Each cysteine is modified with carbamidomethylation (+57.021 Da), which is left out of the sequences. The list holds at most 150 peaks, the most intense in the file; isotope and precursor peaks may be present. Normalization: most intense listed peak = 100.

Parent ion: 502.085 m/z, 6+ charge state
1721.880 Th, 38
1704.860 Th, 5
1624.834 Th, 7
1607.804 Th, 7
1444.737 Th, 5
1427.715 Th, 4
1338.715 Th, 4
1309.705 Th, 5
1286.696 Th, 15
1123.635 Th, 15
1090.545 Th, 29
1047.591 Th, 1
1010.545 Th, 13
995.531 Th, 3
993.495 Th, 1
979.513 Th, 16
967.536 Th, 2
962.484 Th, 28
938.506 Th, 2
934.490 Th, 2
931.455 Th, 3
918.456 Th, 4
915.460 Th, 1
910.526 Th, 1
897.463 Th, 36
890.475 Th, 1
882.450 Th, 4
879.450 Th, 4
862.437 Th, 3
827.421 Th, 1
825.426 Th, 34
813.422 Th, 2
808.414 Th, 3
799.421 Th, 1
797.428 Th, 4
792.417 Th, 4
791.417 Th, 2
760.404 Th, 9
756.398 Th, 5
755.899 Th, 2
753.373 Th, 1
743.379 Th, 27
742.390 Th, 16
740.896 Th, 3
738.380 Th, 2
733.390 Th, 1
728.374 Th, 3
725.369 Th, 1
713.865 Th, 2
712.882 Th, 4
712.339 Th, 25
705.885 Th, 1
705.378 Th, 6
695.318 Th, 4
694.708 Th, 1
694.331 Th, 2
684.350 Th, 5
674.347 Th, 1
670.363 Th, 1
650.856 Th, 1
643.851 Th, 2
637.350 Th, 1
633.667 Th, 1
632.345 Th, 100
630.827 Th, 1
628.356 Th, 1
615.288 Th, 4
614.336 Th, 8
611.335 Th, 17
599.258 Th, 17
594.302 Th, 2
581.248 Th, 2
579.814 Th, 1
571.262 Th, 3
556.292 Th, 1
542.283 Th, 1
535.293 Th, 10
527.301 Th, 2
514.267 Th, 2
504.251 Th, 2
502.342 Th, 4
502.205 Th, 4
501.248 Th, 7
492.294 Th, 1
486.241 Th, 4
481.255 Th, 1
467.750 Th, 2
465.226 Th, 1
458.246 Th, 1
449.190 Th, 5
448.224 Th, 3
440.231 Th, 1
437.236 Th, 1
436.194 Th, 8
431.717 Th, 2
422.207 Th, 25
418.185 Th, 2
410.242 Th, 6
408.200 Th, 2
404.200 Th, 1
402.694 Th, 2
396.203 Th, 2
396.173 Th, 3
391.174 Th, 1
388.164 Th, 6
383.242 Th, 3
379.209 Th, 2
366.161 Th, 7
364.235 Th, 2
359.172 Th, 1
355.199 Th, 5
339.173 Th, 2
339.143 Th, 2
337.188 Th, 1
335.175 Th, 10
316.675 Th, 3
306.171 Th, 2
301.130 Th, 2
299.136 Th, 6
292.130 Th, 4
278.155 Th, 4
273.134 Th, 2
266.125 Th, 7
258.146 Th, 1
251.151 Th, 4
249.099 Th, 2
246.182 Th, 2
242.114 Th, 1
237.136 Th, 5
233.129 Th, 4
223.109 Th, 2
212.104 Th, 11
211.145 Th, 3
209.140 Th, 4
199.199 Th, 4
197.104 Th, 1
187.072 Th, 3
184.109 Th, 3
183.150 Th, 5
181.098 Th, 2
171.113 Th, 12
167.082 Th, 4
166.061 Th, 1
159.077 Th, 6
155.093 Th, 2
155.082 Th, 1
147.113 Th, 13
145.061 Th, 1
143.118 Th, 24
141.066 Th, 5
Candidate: GEYQVIHLHPVNHAAYYPGSYPMHVK
ID confidence: 0.60
Peaks accounted for:
y1+	147.113
a2+	159.077
b2+	187.072
y2+	246.182
y5++	306.171
y9+++	339.173
y3+	383.242
b15+++	556.292
y5+	611.335
b16++	915.460
y8+	918.456
Probably co-isolated: LGLPNSHYLIHQPLSGMK, 4+, precursor 502.02. Ions: b2+ 171.113, y2+ 278.155, y3+ 335.175, y4+ 422.207, y5+ 535.293, y6+ 632.345, y7+ 760.404, b8+ 882.450, y8+ 897.463, b9+ 995.531, y9+ 1010.545, y10+ 1123.635, y11+ 1286.696, y14+ 1624.834, y15+ 1721.880

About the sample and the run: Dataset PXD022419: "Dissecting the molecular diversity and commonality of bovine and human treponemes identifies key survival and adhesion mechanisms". Conditions of this sample: organism: Treponema phagedenis; material: cell pellet. Proteins were proteolysed with trypsin. These spectra were measured on Q Exactive.